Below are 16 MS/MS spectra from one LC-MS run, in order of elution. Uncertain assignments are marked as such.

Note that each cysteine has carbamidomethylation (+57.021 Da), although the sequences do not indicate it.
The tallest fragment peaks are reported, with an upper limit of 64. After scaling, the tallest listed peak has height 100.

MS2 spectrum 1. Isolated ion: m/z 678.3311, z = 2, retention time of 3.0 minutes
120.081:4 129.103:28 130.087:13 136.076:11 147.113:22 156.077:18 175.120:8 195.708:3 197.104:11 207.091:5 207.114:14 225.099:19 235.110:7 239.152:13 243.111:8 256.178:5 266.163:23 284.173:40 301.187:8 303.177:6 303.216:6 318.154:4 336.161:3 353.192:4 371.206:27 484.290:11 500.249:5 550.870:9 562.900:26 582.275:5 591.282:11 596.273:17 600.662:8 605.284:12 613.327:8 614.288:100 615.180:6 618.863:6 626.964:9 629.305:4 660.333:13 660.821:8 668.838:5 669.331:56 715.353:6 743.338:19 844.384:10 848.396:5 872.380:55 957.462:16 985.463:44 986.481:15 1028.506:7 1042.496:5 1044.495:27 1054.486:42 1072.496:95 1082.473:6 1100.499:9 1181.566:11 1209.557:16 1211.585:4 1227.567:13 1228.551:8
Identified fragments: none made
Top hit: no confident match

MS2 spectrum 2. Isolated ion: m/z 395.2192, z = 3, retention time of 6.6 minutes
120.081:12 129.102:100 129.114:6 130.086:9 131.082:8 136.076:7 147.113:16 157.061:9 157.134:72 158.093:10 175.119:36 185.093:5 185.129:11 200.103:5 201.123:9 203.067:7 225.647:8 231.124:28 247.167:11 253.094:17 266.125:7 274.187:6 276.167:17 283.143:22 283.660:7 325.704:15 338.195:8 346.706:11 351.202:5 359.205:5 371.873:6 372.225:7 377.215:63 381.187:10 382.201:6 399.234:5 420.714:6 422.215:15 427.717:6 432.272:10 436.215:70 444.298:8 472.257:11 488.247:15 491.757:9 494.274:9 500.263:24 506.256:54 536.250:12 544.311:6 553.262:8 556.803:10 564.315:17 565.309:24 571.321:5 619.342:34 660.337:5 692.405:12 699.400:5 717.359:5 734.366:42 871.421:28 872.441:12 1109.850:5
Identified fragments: none made
Top hit: none found

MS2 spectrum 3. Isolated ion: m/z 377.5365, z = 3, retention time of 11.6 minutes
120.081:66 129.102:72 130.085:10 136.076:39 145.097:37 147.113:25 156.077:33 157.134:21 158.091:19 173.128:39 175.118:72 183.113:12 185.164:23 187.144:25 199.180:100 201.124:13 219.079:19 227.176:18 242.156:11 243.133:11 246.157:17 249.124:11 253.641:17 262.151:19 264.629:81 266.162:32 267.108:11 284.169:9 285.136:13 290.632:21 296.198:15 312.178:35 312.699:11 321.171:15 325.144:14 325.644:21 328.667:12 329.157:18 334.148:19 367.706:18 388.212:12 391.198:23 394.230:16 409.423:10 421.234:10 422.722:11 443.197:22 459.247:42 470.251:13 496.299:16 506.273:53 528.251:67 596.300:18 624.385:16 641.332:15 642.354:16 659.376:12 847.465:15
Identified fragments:
158.091 → y1-NH3
173.128 → a2
175.118 → y1
183.113 → b2-H2O
201.124 → b2
262.151 → y2
264.629 → y4^2
296.198 → b3-H2O
321.171 → y5^2
391.198 → y3
528.251 → y4
641.332 → y5
Top hit: SLLSSLHESR selected as M+2 (prob. 0.90)
Chemical formula: C47H81N15O17
Monoisotopic mass: 1127.5935 Da
Matched intensity: 27%
Bond coverage: 6 of 9

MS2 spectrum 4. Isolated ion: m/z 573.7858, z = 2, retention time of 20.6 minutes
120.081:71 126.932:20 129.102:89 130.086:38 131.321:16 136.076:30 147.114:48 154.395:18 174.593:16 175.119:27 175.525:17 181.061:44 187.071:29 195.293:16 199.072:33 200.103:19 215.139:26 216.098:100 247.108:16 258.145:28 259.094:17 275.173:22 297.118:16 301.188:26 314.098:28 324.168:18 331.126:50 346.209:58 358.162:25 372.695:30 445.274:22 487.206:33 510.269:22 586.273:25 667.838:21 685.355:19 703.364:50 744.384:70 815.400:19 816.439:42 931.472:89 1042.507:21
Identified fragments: none made
Top hit: no confident match

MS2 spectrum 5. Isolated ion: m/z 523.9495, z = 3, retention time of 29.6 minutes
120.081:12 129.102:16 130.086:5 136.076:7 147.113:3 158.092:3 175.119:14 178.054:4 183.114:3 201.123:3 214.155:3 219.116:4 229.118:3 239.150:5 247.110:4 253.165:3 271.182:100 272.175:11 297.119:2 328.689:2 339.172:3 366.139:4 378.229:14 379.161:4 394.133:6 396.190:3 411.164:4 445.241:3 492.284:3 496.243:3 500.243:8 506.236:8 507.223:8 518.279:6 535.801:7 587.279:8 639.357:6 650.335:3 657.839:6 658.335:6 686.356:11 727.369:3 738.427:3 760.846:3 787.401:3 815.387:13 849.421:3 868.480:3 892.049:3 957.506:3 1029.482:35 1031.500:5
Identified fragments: none made
Top hit: no peptide assigned

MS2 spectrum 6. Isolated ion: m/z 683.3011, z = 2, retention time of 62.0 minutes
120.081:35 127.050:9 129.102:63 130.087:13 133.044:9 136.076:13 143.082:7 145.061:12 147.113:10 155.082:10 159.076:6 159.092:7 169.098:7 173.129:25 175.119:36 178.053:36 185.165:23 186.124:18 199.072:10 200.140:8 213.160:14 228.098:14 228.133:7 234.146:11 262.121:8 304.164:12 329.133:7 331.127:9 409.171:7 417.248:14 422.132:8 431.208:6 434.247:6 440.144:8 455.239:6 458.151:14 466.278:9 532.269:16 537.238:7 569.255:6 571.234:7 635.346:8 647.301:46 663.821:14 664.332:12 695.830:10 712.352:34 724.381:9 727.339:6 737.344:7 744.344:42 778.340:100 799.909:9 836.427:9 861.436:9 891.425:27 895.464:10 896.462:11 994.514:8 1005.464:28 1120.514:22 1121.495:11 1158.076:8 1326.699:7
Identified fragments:
127.050 → b2-H2O
145.061 → b2
175.119 → y1
228.098 → b3-H2O
331.127 → TDN internal
417.248 → y3
458.151 → b5-NH3
532.269 → y4
571.234 → b6-NH3
647.301 → y5
778.340 → y6
891.425 → y7
1005.464 → y8
Top hit: GSTDNLMDDVE[+14.0157]R (prob. 0.65); else GSTDNLMDD[+14.0157]VER (prob. 0.15)

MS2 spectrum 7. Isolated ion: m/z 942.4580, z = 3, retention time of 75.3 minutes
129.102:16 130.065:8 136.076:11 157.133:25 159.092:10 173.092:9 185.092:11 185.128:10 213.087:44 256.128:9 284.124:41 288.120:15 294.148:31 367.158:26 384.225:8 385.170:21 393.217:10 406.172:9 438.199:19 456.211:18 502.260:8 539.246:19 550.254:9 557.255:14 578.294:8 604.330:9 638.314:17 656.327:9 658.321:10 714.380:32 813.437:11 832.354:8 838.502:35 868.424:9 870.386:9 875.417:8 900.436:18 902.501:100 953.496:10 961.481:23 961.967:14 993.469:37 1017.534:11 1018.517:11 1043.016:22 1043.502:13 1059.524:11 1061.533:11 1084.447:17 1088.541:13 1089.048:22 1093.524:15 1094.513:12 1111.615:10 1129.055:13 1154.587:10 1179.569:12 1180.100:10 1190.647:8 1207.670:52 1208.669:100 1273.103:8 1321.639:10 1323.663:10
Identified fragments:
129.102 → y1-H2O
157.133 → a2
159.092 → imm. W
185.128 → b2
900.436 → y17^2
993.469 → y18^2
1043.016 → y19^2
1093.524 → y20^2
1129.055 → y21^2
1179.569 → y22^2
Top hit: LAPDATATVWSSDAGETHD[+14.0157]PPTTLVMK (prob. 0.15); else LAPDATATVWSSDAGE[+14.0157]THDPPTTLVMK (prob. 0.10); else LAPDATATVWSSD[+14.0157]AGETHDPPTTLVMK (prob. 0.10)

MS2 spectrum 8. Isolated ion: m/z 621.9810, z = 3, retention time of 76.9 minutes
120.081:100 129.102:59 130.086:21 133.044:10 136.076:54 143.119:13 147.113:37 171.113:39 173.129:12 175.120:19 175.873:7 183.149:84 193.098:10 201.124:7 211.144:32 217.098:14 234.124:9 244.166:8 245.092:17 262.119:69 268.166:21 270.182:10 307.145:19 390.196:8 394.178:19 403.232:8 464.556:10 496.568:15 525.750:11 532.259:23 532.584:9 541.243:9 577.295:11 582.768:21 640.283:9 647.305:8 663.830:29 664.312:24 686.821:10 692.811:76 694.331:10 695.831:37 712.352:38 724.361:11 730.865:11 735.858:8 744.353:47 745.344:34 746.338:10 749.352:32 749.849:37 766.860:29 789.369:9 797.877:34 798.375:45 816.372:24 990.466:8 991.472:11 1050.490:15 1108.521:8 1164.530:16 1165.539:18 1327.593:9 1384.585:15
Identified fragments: none made
Top hit: not identified

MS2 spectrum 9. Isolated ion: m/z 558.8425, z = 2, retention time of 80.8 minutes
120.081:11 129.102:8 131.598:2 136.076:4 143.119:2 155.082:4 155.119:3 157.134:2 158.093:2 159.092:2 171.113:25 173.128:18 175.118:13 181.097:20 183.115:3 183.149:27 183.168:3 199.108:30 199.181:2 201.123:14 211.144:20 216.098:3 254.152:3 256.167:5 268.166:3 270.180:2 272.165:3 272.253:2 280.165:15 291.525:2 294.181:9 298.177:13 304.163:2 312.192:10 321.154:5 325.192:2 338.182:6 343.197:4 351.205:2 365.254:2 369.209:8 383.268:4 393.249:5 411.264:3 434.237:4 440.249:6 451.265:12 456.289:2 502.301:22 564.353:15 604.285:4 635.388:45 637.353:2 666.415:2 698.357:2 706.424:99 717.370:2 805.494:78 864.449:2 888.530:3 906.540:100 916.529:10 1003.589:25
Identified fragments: none made
Top hit: unidentified

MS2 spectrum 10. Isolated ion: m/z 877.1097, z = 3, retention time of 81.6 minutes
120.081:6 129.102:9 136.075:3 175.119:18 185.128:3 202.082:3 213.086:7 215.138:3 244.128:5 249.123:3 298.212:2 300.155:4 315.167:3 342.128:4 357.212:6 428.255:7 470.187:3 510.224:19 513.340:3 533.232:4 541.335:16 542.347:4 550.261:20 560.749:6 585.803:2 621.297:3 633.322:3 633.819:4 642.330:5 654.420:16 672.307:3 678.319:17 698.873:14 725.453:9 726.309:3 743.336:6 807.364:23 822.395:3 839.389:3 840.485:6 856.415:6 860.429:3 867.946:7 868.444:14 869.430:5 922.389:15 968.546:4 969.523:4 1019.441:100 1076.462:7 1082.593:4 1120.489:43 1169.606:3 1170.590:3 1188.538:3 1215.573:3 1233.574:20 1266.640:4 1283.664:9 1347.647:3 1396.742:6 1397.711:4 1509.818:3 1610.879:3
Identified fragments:
136.075 → imm. Y
175.119 → y1
185.128 → IA internal
213.086 → PD internal
215.138 → LT internal
300.155 → b3
342.128 → PDE internal
470.187 → PDEGA internal
510.224 → y9^2
533.232 → y4-NH3
550.261 → y4
560.749 → y10^2
621.297 → y5
678.319 → y6
807.364 → y7
922.389 → y8
1019.441 → y9
1120.489 → y10
1215.573 → y11-H2O
1233.574 → y11
Top hit: ADIARLADDNLNLLTPDEGAPYDR selected as M+1 (prob. 0.85)
Chemical formula: C112H178N32O41
Monoisotopic mass: 2627.2827 Da
Matched intensity: 57%
Bond coverage: 10 of 23

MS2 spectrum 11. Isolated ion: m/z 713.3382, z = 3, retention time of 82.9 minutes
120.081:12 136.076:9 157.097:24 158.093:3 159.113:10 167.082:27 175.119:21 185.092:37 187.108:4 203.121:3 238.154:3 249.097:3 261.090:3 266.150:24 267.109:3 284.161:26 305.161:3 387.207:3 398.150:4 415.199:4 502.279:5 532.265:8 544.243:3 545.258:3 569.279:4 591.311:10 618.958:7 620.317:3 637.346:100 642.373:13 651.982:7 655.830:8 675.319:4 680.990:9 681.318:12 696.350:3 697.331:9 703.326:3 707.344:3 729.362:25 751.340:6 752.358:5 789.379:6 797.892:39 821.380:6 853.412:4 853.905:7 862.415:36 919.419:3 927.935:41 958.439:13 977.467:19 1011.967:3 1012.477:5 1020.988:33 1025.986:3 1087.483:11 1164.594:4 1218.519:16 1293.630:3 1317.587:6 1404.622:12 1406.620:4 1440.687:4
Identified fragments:
120.081 → imm. F
157.097 → a2
158.093 → y1-NH3
159.113 → SV-CO internal
167.082 → b2-H2O
175.119 → y1
185.092 → b2
187.108 → SV internal
249.097 → EH-H2O internal
261.090 → ME internal
266.150 → b3-H2O
267.109 → EH internal
284.161 → b3
305.161 → y2-NH3
387.207 → a4
398.150 → MEH internal
415.199 → b4
532.265 → y9-NH3^2
544.243 → b5
591.311 → y10^2
618.958 → y15^3
620.317 → y5-NH3
637.346 → y5
651.982 → y16^3
655.830 → y11^2
680.990 → y17^3
681.318 → y17^3 isotope
707.344 → parent-H2O^3
729.362 → y12^2
751.340 → b13^2
789.379 → y13-NH3^2
797.892 → y13^2
853.412 → y14-H2O^2
853.905 → y14-NH3^2
862.415 → y14^2
919.419 → y15-NH3^2
927.935 → y15^2
977.467 → y16^2
1012.477 → y17-NH3^2
1020.988 → y17^2
1293.630 → y11-NH3
1440.687 → y12-NH3
Top hit: PSVMEHFETATRDPAFFR (prob. 0.90)
Chemical formula: C96H140N26O28S
Monoisotopic mass: 2137.0051 Da
Matched intensity: 81%
Bond coverage: 10 of 17

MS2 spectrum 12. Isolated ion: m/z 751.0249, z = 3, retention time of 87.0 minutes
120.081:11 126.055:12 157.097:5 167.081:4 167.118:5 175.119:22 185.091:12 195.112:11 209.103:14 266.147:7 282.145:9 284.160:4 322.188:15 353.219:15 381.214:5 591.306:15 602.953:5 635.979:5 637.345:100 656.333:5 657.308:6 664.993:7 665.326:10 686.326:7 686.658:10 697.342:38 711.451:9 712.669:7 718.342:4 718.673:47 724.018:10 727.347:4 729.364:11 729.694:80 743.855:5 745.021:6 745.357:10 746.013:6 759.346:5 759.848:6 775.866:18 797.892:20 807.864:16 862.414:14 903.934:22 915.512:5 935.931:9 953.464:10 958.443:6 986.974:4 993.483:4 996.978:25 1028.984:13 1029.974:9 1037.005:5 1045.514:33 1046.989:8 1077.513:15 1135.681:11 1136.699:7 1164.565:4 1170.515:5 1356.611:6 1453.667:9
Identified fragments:
120.081 → imm. F
167.118 → a2
175.119 → y1
195.112 → b2
266.147 → PSV-H2O internal
282.145 → b3
284.160 → PSV internal
322.188 → y2
353.219 → a4
381.214 → b4
591.306 → y10^2
637.345 → y5
657.308 → y16^3
686.326 → y17^3
686.658 → y17^3 isotope
718.673 → y18^3
729.364 → y12^2
729.694 → parent-CH4SO^3
745.021 → parent-H2O^3
745.357 → parent-NH3^3
797.892 → y13^2
807.864 → b14^2
862.414 → y14^2
903.934 → y15-CH4SO^2
935.931 → y15^2
996.978 → y17-CH4SO^2
1028.984 → y17^2
1029.974 → b18-H2O^2
1045.514 → y18-CH4SO^2
1077.513 → y18^2
Top hit: PPSVM[+15.9949]EHFETATRDPAFFR (prob. 0.99)
Chemical formula: C101H147N27O30S
Monoisotopic mass: 2250.0528 Da
Matched intensity: 67%
Bond coverage: 11 of 18

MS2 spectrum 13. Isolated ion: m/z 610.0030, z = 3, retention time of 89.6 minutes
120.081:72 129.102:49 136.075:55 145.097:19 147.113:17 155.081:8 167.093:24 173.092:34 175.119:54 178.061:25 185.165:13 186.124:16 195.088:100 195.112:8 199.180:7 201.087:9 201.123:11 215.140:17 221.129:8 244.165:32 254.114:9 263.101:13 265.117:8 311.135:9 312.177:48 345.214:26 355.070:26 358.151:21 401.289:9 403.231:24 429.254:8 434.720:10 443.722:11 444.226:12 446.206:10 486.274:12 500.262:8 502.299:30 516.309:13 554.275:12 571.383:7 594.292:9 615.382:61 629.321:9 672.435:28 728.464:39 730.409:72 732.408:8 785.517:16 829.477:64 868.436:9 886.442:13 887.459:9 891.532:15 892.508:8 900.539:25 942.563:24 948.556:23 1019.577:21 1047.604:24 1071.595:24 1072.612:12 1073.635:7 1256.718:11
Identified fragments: none made
Top hit: no reliable match

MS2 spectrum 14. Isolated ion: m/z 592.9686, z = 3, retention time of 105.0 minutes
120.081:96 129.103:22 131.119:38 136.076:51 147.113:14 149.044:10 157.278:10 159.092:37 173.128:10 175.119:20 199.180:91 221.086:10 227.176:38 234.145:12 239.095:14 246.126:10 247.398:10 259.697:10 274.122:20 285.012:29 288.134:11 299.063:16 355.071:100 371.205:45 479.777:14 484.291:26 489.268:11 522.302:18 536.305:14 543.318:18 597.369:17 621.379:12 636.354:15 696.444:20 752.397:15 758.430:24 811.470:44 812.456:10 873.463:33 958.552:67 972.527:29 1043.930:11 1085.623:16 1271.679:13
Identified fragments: none made
Top hit: none found

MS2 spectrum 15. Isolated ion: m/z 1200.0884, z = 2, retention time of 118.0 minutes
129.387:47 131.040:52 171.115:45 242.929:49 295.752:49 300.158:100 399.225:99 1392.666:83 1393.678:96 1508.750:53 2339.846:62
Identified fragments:
171.115 → b2
300.158 → b3
399.225 → b4
1392.666 → y11
1393.678 → y11 isotope
Top hit: GLEVVYMVDPIDEYCVQQLK selected as M+1 (prob. 0.60)

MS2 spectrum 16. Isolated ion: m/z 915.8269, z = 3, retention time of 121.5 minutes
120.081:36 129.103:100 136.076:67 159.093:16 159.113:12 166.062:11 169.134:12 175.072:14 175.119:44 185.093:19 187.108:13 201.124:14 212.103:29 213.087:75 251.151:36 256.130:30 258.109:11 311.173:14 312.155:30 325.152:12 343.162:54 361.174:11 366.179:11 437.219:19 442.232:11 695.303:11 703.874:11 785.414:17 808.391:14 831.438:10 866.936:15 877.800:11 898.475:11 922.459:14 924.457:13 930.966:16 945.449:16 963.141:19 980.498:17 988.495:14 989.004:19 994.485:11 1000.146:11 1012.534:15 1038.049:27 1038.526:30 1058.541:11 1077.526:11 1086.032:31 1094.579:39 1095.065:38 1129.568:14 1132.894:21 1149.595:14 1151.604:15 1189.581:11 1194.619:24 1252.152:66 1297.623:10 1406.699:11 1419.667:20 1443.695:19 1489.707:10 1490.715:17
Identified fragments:
120.081 → imm. F
159.093 → imm. W
175.119 → y1
831.438 → y6
877.800 → y21^3
924.457 → y14^2
988.495 → y15^2
989.004 → y15^2 isotope
1038.049 → y16^2
1094.579 → y17^2
1194.619 → y19^2
1252.152 → y20^2
Top hit: LKDSLLVQQLFRDIEDEEVWIR selected as M+1 (prob. 0.90)
Chemical formula: C124H198N32O38
Monoisotopic mass: 2743.4545 Da
Matched intensity: 23%
Bond coverage: 9 of 21

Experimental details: Enzymatic digestion was performed using trypsin. What were the spectra measured on? Q Exactive HF.